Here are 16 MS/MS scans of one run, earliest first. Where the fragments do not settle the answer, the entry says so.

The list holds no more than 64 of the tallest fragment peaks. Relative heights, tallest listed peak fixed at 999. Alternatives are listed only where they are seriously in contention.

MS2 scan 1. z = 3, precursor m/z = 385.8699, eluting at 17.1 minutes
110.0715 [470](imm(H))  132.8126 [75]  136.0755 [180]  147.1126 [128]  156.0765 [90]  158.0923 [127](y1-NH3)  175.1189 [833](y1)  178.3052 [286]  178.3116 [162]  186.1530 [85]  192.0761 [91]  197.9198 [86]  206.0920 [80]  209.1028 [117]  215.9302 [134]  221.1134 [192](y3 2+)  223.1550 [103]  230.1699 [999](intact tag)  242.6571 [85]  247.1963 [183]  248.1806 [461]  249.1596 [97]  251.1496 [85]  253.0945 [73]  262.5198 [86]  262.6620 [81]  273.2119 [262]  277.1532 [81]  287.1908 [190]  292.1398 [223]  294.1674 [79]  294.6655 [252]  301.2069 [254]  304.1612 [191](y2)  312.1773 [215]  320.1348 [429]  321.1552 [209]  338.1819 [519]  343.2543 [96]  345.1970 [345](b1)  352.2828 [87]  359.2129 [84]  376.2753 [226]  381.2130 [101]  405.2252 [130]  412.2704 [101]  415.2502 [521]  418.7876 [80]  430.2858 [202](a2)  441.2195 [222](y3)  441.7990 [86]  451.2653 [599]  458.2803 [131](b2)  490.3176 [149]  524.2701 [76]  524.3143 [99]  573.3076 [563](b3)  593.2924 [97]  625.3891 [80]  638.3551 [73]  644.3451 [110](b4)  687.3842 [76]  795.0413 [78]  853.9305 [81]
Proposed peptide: (tmt)-DLDAAHER [strong]
Formula: C45[13C]4H79N14[15N]O17 | Precursor error: -0.4 ppm | Cleavages seen: 7 of 7 | Source protein: Synemin (Synm, Q70IV5) | Position in protein: 143-150

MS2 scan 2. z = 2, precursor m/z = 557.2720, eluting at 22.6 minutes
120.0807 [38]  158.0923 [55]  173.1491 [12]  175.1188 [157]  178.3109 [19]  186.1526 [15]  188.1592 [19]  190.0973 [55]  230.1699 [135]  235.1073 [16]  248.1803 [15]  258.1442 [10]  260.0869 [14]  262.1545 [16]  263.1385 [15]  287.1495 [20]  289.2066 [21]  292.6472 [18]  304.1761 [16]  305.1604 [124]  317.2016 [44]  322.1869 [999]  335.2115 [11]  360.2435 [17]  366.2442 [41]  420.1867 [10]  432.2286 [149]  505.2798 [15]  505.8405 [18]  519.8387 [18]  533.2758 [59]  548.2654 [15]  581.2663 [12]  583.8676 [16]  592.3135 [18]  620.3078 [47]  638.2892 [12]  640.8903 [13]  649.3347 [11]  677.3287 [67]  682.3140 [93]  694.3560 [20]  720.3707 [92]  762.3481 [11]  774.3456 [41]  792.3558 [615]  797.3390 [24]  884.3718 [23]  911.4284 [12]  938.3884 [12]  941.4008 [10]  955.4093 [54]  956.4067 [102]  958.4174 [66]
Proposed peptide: no reliable match

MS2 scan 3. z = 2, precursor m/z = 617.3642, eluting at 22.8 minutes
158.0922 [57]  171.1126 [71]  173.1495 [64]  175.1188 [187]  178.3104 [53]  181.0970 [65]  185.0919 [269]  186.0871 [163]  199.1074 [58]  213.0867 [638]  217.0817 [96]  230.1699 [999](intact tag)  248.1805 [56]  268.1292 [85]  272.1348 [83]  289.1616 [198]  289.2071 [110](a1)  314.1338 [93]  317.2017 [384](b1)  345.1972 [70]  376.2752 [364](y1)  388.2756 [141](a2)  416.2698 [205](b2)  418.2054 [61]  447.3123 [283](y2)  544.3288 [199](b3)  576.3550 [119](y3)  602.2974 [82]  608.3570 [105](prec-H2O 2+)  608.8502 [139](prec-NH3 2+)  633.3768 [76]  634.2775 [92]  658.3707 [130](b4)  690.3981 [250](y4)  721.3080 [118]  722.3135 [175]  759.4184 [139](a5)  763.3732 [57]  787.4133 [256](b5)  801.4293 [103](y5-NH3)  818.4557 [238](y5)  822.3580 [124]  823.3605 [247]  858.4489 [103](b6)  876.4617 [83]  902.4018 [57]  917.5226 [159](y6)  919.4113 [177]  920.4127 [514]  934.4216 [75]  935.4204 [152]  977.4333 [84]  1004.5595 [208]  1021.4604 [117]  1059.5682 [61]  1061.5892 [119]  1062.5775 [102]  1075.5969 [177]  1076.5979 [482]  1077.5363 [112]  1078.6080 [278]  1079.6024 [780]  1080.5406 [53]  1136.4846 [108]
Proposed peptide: (tmt)-SVQNEAK(tmt) [weak]; else (tmt)-VSQNEAK(tmt) [very weak]; else (tmt)-SINNAEK(tmt) [very weak]

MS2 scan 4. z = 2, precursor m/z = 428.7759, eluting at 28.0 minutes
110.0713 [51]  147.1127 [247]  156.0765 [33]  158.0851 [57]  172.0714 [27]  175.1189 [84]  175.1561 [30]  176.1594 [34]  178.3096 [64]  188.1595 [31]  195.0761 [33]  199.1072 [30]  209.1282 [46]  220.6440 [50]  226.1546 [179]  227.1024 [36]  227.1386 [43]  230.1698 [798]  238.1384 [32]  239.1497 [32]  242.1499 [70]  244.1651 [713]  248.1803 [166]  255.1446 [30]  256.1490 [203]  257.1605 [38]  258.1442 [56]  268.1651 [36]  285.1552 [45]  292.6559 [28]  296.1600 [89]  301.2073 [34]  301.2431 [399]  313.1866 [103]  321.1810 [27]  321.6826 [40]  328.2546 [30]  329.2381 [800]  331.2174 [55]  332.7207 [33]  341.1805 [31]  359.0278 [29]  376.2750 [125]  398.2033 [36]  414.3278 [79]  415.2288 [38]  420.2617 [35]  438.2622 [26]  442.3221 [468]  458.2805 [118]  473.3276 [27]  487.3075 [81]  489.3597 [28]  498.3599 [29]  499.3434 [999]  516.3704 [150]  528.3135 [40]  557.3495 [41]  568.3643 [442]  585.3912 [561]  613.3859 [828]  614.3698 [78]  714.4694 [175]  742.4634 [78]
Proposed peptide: no confident match

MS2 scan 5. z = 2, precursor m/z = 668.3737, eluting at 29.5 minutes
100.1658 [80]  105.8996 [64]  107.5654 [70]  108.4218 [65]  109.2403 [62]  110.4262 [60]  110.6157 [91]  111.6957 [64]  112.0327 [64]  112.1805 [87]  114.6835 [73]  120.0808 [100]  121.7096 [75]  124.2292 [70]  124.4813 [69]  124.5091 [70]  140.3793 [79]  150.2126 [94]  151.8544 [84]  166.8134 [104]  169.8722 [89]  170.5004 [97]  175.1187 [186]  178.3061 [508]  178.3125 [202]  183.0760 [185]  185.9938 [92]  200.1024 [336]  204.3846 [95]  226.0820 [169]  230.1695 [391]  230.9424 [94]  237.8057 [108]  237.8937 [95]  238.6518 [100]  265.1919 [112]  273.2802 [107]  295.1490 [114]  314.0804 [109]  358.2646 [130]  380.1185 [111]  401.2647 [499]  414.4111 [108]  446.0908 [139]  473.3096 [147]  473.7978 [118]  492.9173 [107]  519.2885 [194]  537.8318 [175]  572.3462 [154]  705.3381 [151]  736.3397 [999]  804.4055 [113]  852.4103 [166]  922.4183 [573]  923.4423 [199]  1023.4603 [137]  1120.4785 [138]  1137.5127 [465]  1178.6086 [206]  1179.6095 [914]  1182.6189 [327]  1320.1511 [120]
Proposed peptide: none found

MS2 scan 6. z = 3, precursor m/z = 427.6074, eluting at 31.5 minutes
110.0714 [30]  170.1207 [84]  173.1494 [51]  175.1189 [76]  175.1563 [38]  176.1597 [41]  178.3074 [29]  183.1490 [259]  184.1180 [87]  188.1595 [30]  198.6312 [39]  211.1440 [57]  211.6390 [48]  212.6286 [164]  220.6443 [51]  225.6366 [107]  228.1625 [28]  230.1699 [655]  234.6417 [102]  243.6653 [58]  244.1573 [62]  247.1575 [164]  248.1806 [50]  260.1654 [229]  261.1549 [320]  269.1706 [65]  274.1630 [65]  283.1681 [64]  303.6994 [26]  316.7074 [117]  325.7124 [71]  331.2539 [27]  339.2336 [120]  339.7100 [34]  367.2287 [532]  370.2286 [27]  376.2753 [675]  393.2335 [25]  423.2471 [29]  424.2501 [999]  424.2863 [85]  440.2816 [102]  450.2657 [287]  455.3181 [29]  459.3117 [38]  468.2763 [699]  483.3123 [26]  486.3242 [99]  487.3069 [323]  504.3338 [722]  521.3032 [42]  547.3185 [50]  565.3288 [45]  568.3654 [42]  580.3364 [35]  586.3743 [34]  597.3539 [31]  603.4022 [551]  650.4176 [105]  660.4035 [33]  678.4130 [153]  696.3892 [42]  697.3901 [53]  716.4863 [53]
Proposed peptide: unknown

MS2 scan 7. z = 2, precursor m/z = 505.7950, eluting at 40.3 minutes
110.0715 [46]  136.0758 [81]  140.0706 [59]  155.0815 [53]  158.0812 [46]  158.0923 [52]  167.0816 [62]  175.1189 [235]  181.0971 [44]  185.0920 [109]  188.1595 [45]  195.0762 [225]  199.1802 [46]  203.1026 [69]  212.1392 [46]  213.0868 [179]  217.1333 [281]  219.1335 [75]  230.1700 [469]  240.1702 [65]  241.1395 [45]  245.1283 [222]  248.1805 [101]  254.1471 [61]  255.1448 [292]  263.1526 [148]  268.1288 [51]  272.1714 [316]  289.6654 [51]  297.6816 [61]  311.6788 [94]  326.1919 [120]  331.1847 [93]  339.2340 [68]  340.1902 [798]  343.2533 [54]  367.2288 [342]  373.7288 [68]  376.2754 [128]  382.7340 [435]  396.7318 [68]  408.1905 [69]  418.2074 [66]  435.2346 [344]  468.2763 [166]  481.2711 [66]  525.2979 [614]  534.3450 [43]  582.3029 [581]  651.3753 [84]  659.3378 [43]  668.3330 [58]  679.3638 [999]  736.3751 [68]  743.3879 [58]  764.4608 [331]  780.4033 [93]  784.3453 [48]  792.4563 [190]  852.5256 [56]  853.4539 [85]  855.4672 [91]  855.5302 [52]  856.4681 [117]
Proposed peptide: no peptide assigned

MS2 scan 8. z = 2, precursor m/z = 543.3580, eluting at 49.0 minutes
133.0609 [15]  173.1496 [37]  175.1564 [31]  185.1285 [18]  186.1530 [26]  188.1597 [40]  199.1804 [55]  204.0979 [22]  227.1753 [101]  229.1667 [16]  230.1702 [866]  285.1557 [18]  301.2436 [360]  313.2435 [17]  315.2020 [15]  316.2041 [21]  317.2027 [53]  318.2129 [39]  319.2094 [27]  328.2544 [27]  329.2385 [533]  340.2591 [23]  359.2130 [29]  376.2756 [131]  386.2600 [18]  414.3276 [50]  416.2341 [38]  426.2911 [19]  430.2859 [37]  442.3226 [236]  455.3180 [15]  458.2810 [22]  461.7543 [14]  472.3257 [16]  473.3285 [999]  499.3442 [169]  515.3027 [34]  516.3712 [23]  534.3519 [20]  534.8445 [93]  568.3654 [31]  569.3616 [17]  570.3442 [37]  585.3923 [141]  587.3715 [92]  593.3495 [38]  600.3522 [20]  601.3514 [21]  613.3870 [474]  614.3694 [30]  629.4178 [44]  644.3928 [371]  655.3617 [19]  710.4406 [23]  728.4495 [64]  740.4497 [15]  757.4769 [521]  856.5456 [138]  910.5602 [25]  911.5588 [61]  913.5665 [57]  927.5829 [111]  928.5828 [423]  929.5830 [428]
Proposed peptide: unknown

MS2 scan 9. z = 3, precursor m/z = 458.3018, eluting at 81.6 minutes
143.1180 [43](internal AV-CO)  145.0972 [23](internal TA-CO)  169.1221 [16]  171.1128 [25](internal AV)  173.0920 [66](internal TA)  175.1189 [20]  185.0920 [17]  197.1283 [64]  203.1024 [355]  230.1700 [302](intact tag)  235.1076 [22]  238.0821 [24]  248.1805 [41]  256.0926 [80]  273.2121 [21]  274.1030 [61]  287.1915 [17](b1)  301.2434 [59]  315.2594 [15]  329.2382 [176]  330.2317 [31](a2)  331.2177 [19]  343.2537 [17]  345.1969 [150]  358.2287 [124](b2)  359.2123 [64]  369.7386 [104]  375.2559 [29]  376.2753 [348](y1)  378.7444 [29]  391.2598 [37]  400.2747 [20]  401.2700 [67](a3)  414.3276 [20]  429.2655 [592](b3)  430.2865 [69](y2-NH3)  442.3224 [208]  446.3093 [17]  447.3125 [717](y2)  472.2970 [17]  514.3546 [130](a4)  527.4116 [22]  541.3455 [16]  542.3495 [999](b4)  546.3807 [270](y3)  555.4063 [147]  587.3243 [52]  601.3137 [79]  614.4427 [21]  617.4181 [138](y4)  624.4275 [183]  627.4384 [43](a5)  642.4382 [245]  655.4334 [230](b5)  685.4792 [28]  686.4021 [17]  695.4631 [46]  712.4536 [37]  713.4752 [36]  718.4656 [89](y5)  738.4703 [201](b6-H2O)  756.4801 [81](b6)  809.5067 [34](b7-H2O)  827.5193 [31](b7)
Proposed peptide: (tmt)-GAALITAVAK(tmt) [very strong]
Formula: C57[13C]8H115N13[15N]2O16 | Precursor error: -1.4 ppm | Cleavages seen: 9 of 9 | Source protein: Hexokinase HKDC1 (Hkdc1, Q91W97) | Position in protein: 897-906

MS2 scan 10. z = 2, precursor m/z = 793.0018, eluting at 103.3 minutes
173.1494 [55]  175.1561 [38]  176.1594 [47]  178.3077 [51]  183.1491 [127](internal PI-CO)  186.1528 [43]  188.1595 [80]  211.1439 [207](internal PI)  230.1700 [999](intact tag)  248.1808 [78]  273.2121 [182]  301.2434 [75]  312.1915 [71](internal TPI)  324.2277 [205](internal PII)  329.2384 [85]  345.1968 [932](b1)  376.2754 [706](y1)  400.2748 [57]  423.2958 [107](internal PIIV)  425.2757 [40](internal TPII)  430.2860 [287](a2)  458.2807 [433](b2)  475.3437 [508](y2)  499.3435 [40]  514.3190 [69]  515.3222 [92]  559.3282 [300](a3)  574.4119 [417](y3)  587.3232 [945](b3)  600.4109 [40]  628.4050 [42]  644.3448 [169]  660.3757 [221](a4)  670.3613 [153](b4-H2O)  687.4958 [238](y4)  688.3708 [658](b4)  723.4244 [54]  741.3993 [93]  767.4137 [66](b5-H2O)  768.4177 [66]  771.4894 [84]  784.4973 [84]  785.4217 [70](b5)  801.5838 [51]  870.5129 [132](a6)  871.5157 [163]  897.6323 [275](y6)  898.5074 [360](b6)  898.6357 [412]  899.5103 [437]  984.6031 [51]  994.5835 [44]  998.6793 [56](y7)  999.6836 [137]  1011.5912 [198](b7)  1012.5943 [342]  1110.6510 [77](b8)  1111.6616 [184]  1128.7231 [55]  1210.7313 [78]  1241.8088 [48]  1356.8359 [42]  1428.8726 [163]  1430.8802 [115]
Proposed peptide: (tmt)-DLETPIIVVK(tmt) [very strong]
Formula: C68[13C]8H131N13[15N]2O20 | Precursor error: -0.8 ppm | Cleavages seen: 9 of 9 | Source protein: Villin-1 (Vil1, Q62468) | Position in protein: 690-699

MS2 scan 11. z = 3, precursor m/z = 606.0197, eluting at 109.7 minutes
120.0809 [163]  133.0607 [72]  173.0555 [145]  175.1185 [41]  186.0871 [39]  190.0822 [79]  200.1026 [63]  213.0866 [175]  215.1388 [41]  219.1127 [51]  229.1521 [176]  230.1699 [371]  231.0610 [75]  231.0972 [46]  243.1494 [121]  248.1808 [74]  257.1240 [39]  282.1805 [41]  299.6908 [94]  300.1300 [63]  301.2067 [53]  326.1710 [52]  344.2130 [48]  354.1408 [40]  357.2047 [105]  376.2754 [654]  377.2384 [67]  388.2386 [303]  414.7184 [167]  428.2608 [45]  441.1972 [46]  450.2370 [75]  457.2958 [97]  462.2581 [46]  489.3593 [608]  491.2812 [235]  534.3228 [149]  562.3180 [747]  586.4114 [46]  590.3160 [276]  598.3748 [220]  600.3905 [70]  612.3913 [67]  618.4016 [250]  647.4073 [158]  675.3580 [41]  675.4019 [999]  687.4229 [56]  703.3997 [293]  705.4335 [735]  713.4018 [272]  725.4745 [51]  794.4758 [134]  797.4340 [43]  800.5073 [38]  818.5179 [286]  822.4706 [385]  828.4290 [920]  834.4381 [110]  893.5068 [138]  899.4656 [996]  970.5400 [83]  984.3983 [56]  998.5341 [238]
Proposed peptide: no confident match

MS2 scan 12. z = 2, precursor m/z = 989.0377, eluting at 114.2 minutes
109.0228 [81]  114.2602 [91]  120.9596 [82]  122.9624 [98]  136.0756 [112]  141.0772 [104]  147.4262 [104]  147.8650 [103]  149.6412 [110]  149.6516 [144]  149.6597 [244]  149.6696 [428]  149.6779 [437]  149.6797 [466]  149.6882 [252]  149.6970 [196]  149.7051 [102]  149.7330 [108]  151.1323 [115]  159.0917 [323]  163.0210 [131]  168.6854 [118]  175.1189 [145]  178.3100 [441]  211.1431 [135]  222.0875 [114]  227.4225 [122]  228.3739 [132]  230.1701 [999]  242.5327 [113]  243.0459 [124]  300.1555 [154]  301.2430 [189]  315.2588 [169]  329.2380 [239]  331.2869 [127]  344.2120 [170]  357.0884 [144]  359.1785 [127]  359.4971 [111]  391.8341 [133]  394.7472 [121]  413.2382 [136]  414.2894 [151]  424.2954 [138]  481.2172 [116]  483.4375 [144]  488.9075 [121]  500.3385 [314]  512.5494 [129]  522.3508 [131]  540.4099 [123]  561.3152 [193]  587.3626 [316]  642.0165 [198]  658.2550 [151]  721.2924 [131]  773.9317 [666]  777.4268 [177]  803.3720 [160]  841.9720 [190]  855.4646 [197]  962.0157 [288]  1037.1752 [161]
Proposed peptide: unassigned

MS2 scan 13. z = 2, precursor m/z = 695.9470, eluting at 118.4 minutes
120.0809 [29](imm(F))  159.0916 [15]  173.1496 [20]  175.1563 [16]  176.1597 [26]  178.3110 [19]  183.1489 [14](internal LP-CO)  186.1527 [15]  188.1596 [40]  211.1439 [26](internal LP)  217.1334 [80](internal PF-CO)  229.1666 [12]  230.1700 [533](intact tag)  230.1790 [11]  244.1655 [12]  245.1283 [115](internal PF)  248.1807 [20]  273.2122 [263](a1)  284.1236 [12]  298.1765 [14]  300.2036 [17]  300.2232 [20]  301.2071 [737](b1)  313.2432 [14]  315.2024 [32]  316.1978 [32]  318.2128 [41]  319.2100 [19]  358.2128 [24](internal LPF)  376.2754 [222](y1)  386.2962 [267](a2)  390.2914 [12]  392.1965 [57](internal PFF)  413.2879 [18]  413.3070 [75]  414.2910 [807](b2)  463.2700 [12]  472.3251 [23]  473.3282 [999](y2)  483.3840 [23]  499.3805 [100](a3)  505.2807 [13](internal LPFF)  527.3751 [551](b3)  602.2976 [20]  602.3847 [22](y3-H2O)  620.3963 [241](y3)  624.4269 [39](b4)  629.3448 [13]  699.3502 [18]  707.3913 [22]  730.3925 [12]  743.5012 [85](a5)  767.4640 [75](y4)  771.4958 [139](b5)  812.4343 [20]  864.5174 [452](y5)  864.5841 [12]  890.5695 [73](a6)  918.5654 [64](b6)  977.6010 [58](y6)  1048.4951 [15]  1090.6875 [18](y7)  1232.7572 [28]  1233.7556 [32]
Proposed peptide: (tmt)-AILPFFPK(tmt) [very strong]
Formula: C65[13C]8H113N11[15N]2O13 | Precursor error: +0.3 ppm | Cleavages seen: 7 of 7 | Source protein: Angiotensin-converting enzyme (Ace, P09470) | Position in protein: 802-809

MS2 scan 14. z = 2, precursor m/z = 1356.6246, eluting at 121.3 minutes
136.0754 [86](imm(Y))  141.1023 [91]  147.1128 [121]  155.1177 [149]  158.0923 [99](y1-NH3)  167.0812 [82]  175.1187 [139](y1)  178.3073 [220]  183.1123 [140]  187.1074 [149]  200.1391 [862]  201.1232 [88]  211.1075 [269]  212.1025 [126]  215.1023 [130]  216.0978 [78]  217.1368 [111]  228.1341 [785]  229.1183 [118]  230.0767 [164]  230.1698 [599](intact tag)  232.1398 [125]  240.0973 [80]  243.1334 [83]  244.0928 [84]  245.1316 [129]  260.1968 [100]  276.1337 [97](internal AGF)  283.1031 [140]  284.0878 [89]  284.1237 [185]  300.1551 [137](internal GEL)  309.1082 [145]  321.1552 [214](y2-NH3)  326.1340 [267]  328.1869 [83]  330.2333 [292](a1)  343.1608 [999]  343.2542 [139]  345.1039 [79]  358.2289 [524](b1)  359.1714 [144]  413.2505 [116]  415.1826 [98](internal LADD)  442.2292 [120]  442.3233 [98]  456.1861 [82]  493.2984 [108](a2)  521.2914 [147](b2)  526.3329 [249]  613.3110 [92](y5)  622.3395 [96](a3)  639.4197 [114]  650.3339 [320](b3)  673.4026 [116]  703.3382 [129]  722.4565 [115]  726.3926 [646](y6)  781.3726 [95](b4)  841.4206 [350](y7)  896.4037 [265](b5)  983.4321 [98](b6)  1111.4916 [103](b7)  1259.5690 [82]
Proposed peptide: (tmt)-QYEMDSQFQGELADDLAGFYR [very strong]
Formula: C117[13C]4H175N28[15N]O40S | Precursor error: -1.1 ppm | Cleavages seen: 11 of 20 | Source protein: Aminopeptidase N (Anpep, P97449) | Position in protein: 175-195

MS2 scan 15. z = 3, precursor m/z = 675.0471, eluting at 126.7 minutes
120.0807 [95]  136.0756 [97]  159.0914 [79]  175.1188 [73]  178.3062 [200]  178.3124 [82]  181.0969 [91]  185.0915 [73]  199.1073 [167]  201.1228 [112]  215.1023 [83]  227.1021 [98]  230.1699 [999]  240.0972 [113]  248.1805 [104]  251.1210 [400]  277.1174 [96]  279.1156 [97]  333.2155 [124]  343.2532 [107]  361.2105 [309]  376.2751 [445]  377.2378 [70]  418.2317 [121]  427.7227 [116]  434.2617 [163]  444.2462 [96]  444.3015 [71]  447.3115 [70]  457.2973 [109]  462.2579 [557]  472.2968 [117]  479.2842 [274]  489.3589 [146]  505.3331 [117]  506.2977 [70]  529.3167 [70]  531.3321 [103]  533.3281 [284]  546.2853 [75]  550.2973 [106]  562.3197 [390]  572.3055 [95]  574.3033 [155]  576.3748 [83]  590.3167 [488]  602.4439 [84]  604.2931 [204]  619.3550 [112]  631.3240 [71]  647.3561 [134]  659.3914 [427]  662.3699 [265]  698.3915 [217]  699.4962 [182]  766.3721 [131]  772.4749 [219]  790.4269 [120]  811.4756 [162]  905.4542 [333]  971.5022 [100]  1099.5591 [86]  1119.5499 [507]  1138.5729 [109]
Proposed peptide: unknown

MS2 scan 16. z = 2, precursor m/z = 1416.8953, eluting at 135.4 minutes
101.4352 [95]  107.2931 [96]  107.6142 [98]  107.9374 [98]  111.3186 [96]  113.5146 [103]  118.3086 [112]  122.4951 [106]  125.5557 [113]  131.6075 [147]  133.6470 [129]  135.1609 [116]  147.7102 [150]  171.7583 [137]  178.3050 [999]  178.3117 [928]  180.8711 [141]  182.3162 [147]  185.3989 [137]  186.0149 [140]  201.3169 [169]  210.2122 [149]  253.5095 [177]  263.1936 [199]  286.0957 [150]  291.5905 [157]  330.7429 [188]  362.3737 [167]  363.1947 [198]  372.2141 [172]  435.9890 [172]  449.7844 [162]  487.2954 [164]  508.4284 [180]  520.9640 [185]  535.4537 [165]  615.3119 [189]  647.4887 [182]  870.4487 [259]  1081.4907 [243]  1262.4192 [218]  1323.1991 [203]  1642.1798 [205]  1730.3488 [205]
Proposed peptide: unidentified

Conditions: Material from Mus musculus was analysed. Sample conditions: material: jejunal tissue. Proteins were subjected to digestion with trypsin. Mass spectrometer Orbitrap Fusion Lumos, fragmentation HCD.